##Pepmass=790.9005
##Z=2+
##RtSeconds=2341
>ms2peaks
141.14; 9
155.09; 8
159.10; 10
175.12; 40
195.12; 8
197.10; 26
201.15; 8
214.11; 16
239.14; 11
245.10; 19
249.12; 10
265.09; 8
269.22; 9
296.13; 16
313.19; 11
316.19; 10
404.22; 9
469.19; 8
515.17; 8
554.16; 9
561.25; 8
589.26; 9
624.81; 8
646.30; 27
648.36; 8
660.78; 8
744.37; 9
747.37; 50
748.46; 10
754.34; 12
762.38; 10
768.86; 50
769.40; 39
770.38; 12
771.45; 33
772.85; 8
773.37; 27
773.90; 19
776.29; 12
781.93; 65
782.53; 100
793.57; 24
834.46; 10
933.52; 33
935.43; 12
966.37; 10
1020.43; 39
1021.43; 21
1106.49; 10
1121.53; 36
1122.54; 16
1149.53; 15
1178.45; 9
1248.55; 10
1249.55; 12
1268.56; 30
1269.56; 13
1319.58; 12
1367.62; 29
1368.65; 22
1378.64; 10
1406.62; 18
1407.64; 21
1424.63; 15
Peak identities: 175.12 = y1 +R | 404.22 = y4 +AAS | 589.26 = y7 +GGA | 646.30 = y8 +G | 747.37 = y9 +T | 933.52 = y10 +W | 1020.43 = y11 +S | 1121.53 = y12 +T | 1268.56 = y13 +F | 1367.62 = y14 +V | 762.38 = y15(2+) +R | 214.11 = b2 +GR | 313.19 = b3 +V | 561.25 = b5 +FT | 648.36 = b6 +S | 834.46 = b7 +W | 935.43 = b8 +T | 1106.49 = b11 +GGG | 1248.55 = b13 +AA | 624.81 = b13(2+) | 1319.58 = b14 +A | 660.78 = b14(2+) | 1406.62 = b15 +S | 245.10 = y2-NH3 | 515.17 = y6-NH3 | 197.10 = b2-NH3 | 296.13 = b3-NH3 | 1149.53 = a12 | 1378.64 = a15 | 781.93 = p-H2O(2+) | 159.10 = imm(W) | 748.46 = y9 13C | 1021.43 = y11 13C | 1122.54 = y12 13C | 1269.56 = y13 13C | 1368.65 = y14 13C
Possible sequences:
- GRVFTSWTGGGAAASR (confidence 99%)
Modified residues: none
Chemical formula: C68H105N23O21
Theoretical neutral mass: 1579.7855 Da
Precursor error: +0.6 ppm
Bond coverage: 14 of 15
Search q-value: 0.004
Residues whose order the peaks leave open: none

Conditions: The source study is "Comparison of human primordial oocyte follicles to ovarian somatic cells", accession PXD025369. The sample is from Homo sapiens. Sample conditions: clinical group: ovarian surgery patients. The protease here was trypsin. Fragmentation by HCD; spectra measured on Orbitrap Eclipse. Fragments were measured at unit resolution, so match them within 0.5 m/z.